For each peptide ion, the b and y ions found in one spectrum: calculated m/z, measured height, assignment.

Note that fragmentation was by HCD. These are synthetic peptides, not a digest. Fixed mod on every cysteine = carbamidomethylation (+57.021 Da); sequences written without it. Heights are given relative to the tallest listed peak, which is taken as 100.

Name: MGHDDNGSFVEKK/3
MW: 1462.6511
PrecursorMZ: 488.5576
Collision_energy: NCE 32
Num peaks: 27
147.113 44 y1
189.069 6 b2
252.163 13 y4^2+
275.208 72 y2
325.697 24 y5^2+
326.128 16 b3
335.616 6 b6^2+
364.127 9 b7^2+
369.213 12 y6^2+
397.724 6 y7^2+
404.250 48 y3
407.643 3 b8^2+
441.155 13 b4
454.745 4 y8^2+
503.319 100 y4
556.182 15 b5
569.772 7 y10^2+
650.387 77 y5
666.813 26 y12^2+
670.225 11 b6
727.246 37 b7
737.419 20 y6
794.441 11 y7
814.278 27 b8
908.484 3 y8
961.347 9 b9
1138.537 10 y10

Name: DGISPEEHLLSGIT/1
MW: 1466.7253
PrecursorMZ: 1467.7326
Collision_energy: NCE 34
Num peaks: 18
286.140 3 b3
373.172 8 b4
470.225 2 b5
490.287 3 y5
599.267 3 b6
603.371 2 y6
728.310 13 b7
740.430 24 y7
865.369 100 b8
869.473 6 y8
978.453 81 b9
1091.537 43 b10
1095.568 14 y10
1178.569 15 b11
1182.600 6 y11
1235.590 16 b12
1348.674 14 b13
1352.706 5 y13

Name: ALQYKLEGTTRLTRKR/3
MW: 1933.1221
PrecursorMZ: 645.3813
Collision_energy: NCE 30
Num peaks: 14
175.119 20 y1
185.128 19 b2
303.214 3 y2
313.187 29 b3
476.250 5 b4
544.836 25 y9^2+
609.357 24 y10^2+
665.899 53 y11^2+
717.429 4 b6
729.947 56 y12^2+
811.478 100 y13^2+
846.472 5 b7
875.508 55 y14^2+
880.513 11 b15^2+

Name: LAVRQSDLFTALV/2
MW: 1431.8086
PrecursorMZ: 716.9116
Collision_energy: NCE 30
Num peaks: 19
118.086 5 y1
185.128 26 b2
231.170 53 y2
284.197 3 b3
302.207 5 y3
385.711 10 b7^2+
403.255 3 y4
440.298 3 b4
442.253 22 b8^2+
515.788 21 b9^2+
566.311 55 b10^2+
601.830 16 b11^2+
655.389 5 b6
658.372 7 b12^2+
770.416 36 b7
883.500 67 b8
1030.568 40 b9
1131.616 21 b10
1202.653 100 b11

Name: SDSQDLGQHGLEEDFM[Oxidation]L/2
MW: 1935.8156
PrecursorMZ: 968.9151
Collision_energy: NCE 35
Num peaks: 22
132.102 3 y1
203.066 51 b2
279.137 100 y2
290.098 13 b3
418.157 8 b4
426.206 16 y3
533.184 35 b5
634.281 5 b12^2+
646.268 15 b6
703.289 7 b7
756.316 7 b14^2+
831.348 11 b8
968.407 16 b9
1025.428 25 b10
1106.482 6 y9
1138.512 21 b11
1267.555 22 b12
1291.562 11 y11
1396.598 15 b13
1404.646 4 y12
1511.625 46 b14
1658.693 7 b15

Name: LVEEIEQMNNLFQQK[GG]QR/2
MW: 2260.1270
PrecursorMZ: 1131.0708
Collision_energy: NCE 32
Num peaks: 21
175.119 33 y1
213.160 60 b2
303.178 36 y2
342.202 36 b3
471.245 100 b4
545.315 37 y3
584.329 27 b5
673.374 59 y4
713.372 18 b6
801.433 67 y5
841.430 12 b7
948.501 89 y6
972.471 9 b8
1061.585 40 y7
1086.514 8 b9
1175.628 46 y8
1289.671 98 y9
1420.711 83 y10
1548.770 54 y11
1677.813 55 y12
1790.897 11 y13

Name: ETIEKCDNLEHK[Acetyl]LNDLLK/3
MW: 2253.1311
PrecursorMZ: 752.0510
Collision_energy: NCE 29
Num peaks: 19
147.113 100 y1
231.098 64 b2
260.197 50 y2
373.281 41 y3
511.803 62 y8^2+
602.351 14 y5
689.888 15 y11^2+
715.435 25 y6
761.350 25 b6
770.359 17 b12^2+
826.901 23 b13^2+
827.417 66 y13^2+
885.540 23 y7
891.464 72 y14^2+
941.436 89 b15^2+
955.986 73 y15^2+
997.978 44 b16^2+
1012.528 48 y16^2+
1022.599 42 y8

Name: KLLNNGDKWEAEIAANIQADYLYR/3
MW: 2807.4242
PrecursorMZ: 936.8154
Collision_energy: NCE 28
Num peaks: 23
175.119 26 y1
338.182 9 y2
355.270 17 b3
451.266 9 y3
469.313 4 b4
599.814 13 b10^2+
614.330 22 y4
635.333 13 b11^2+
699.854 43 b12^2+
729.357 13 y5
755.405 17 b7
756.396 30 b13^2+
791.915 26 b14^2+
800.394 43 y6
827.433 22 b15^2+
883.500 9 b8
928.452 100 y7
940.997 13 b17^2+
1041.536 35 y8
1155.579 43 y9
1226.616 35 y10
1297.654 35 y11
1410.738 9 y12

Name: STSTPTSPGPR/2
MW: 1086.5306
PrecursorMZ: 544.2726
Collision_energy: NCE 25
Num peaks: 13
189.087 27 b2
276.119 2 b3
356.193 32 y7^2+
377.167 9 b4
406.717 8 y8^2+
426.246 9 y4
450.233 5 y9^2+
500.757 1 y10^2+
513.278 5 y5
614.326 4 y6
711.378 100 y7
812.426 10 y8
899.458 30 y9

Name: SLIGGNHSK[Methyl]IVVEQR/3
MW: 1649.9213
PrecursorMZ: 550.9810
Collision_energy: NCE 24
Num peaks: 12
201.123 22 b2
303.178 3 y2
314.207 4 b3
511.293 2 b10^2+
531.289 3 y4
560.827 3 b11^2+
630.357 2 y5
640.857 10 y11^2+
669.368 92 y12^2+
674.883 3 b13^2+
725.910 100 y13^2+
743.441 1 y6

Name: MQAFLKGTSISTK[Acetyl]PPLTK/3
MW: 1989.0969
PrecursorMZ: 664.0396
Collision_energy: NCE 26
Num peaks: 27
147.113 3 y1
248.160 4 y2
260.106 32 b2
331.143 10 b3
363.231 7 y6^2+
413.755 10 y7^2+
457.271 14 y8^2+
458.297 4 y4
478.212 3 b4
513.813 2 y9^2+
555.350 91 y5
591.296 3 b5
700.411 3 y13^2+
718.384 2 b13^2+
725.456 14 y6
756.953 11 y14^2+
826.503 21 y7
830.488 17 y15^2+
866.006 100 y16^2+
913.535 50 y8
930.035 18 y17^2+
964.492 13 b9
1026.619 2 y9
1077.576 9 b10
1164.608 3 b11
1265.656 3 b12
1271.721 9 y12